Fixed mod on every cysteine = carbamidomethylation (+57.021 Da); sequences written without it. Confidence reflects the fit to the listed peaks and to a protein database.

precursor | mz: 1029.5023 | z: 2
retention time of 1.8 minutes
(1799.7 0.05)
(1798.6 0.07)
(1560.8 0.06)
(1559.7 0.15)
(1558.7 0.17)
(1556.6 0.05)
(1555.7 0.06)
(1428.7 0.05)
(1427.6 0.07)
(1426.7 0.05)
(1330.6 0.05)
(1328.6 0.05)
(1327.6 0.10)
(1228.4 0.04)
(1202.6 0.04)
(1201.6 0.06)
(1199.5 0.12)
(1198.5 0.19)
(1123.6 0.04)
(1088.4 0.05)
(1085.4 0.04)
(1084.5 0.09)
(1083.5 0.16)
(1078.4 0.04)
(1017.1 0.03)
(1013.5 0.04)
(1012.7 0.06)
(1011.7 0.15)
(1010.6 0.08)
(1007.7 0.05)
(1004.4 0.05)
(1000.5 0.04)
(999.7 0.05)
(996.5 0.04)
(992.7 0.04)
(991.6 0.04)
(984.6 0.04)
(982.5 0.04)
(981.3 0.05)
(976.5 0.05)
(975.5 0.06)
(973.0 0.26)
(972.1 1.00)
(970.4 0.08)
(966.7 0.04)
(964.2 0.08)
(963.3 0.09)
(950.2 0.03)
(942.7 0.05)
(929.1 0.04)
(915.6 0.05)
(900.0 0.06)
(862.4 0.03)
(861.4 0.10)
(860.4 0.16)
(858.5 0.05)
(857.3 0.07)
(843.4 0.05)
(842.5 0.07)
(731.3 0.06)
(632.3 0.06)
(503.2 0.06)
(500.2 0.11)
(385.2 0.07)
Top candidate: DIRDPMELLDEVENELK
Reliability: 99%
Modifications: none | Theoretical neutral mass: 2056.9987 Da | Precursor error: -4.2 ppm | Matched intensity: 66% | Bonds covered: 13 of 16 | Residues whose order the peaks leave open: P5-M6, N14-E15, L16-K17
Peak identities: [(385.2, "b3"), (500.2, "b4"), (503.2, "y4"), (632.3, "y5"), (731.3, "y6"), (842.5, "y7-H2O"), (857.3, "b7"), (858.5, "b7 iso1"), (860.4, "y7"), (861.4, "y7 iso1"), (915.6, "y15++"), (970.4, "b8"), (972.1, "y16++"), (975.5, "y8"), (976.5, "y8 iso1"), (1083.5, "b9"), (1084.5, "b9 iso1"), (1088.4, "y9"), (1198.5, "b10"), (1199.5, "b10 iso1"), (1201.6, "y10"), (1202.6, "y10 iso1"), (1327.6, "b11"), (1328.6, "b11 iso1"), (1330.6, "y11"), (1426.7, "b12"), (1555.7, "b13"), (1556.6, "b13 iso1"), (1558.7, "y13"), (1559.7, "y13 iso1"), (1798.6, "b15"), (1799.7, "b15 iso1")]

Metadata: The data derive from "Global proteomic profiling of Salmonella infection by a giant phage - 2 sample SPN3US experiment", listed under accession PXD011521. Digestion of the proteins employed trypsin. Spectra were acquired on LTQ Orbitrap Velos. The fragment scans are low resolution (about ±0.5 m/z).